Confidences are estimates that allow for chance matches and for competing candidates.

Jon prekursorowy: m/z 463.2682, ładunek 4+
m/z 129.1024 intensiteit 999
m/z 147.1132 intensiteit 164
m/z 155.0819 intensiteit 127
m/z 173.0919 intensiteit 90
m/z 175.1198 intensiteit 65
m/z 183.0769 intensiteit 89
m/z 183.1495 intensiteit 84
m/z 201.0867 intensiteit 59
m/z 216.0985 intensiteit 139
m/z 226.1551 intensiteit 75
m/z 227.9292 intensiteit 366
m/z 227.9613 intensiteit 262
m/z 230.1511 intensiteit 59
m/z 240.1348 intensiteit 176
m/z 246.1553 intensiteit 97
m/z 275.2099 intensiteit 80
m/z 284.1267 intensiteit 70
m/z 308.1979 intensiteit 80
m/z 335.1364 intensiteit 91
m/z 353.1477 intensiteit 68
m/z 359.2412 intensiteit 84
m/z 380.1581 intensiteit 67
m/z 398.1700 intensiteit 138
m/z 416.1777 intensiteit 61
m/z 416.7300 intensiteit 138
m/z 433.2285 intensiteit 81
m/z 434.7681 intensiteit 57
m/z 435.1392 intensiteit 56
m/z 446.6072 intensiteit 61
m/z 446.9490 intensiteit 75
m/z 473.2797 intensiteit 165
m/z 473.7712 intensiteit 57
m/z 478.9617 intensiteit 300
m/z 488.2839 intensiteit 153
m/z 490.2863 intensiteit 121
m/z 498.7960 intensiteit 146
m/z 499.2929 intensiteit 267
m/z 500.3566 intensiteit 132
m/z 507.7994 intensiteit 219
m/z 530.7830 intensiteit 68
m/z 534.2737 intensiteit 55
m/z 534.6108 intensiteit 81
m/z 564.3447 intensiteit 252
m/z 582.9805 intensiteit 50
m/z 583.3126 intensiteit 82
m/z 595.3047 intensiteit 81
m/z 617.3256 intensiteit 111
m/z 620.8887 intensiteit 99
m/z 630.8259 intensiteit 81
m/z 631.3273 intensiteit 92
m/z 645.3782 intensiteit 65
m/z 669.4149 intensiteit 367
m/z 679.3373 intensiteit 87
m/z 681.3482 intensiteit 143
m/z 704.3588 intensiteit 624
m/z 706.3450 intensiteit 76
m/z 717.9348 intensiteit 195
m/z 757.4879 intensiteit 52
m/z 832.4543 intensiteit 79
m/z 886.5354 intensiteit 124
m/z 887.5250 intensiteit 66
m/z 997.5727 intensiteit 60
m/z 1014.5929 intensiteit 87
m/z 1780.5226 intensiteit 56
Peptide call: EATNPPIIQEEKPKKK
Match probability: 99%
Next best: none found
Share of listed intensity explained: 49%
Bonds covered: 11 of 15
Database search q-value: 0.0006
Order not shown by the fragments: E1-A2, T3-N4, E11-K12, P13-K14
Interpreted peaks:
m/z 129.1024 intensiteit 999 [y1-H2O]
m/z 147.1132 intensiteit 164 [y1]
m/z 155.0819 intensiteit 127 [unassigned]
m/z 173.0919 intensiteit 90 [a2]
m/z 175.1198 intensiteit 65 [unassigned]
m/z 183.0769 intensiteit 89 [b2-H2O]
m/z 183.1495 intensiteit 84 [unassigned]
m/z 201.0867 intensiteit 59 [b2]
m/z 216.0985 intensiteit 139 [unassigned]
m/z 226.1551 intensiteit 75 [unassigned]
m/z 227.9292 intensiteit 366 [unassigned]
m/z 227.9613 intensiteit 262 [unassigned]
m/z 230.1511 intensiteit 59 [unassigned]
m/z 240.1348 intensiteit 176 [unassigned]
m/z 246.1553 intensiteit 97 [unassigned]
m/z 275.2099 intensiteit 80 [y2]
m/z 284.1267 intensiteit 70 [b3-H2O]
m/z 308.1979 intensiteit 80 [PPI internal]
m/z 335.1364 intensiteit 91 [unassigned]
m/z 353.1477 intensiteit 68 [unassigned]
m/z 359.2412 intensiteit 84 [unassigned]
m/z 380.1581 intensiteit 67 [unassigned]
m/z 398.1700 intensiteit 138 [b4-H2O]
m/z 416.1777 intensiteit 61 [b4]
m/z 416.7300 intensiteit 138 [unassigned]
m/z 433.2285 intensiteit 81 [unassigned]
m/z 434.7681 intensiteit 57 [y7-H2O++]
m/z 435.1392 intensiteit 56 [unassigned]
m/z 446.6072 intensiteit 61 [y11+++]
m/z 446.9490 intensiteit 75 [unassigned]
m/z 473.2797 intensiteit 165 [unassigned]
m/z 473.7712 intensiteit 57 [unassigned]
m/z 478.9617 intensiteit 300 [y12+++]
m/z 488.2839 intensiteit 153 [unassigned]
m/z 490.2863 intensiteit 121 [unassigned]
m/z 498.7960 intensiteit 146 [y8-H2O++]
m/z 499.2929 intensiteit 267 [y8-NH3++]
m/z 500.3566 intensiteit 132 [y4]
m/z 507.7994 intensiteit 219 [y8++]
m/z 530.7830 intensiteit 68 [unassigned]
m/z 534.2737 intensiteit 55 [unassigned]
m/z 534.6108 intensiteit 81 [unassigned]
m/z 564.3447 intensiteit 252 [y9++]
m/z 582.9805 intensiteit 50 [unassigned]
m/z 583.3126 intensiteit 82 [unassigned]
m/z 595.3047 intensiteit 81 [unassigned]
m/z 617.3256 intensiteit 111 [unassigned]
m/z 620.8887 intensiteit 99 [y10++]
m/z 630.8259 intensiteit 81 [unassigned]
m/z 631.3273 intensiteit 92 [unassigned]
m/z 645.3782 intensiteit 65 [unassigned]
m/z 669.4149 intensiteit 367 [y11++]
m/z 679.3373 intensiteit 87 [unassigned]
m/z 681.3482 intensiteit 143 [unassigned]
m/z 704.3588 intensiteit 624 [unassigned]
m/z 706.3450 intensiteit 76 [b7-NH3]
m/z 717.9348 intensiteit 195 [y12++]
m/z 757.4879 intensiteit 52 [y6]
m/z 832.4543 intensiteit 79 [unassigned]
m/z 886.5354 intensiteit 124 [y7]
m/z 887.5250 intensiteit 66 [unassigned]
m/z 997.5727 intensiteit 60 [y8-NH3]
m/z 1014.5929 intensiteit 87 [y8]
m/z 1780.5226 intensiteit 56 [unassigned]

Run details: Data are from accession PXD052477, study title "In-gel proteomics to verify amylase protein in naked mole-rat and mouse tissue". The study covers Mus musculus and Heterocephalus glaber. The study asks how naked mole-rat hearts handle glycogen under anoxia and whether amylase protein is present in naked mole-rat and mouse organs. Heart, liver and brain homogenates from both species were separated by SDS-PAGE, and bands in the expected amylase size ranges were excised and analysed by proteomics to verify amylase. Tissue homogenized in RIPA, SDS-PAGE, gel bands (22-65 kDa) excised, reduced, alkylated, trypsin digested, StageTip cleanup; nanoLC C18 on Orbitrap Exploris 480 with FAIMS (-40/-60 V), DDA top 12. Sample conditions: extract: in-gel tryptic digest. Digestion was done with trypsin. Note that the data were acquired on Orbitrap Exploris 480 with HCD fragmentation.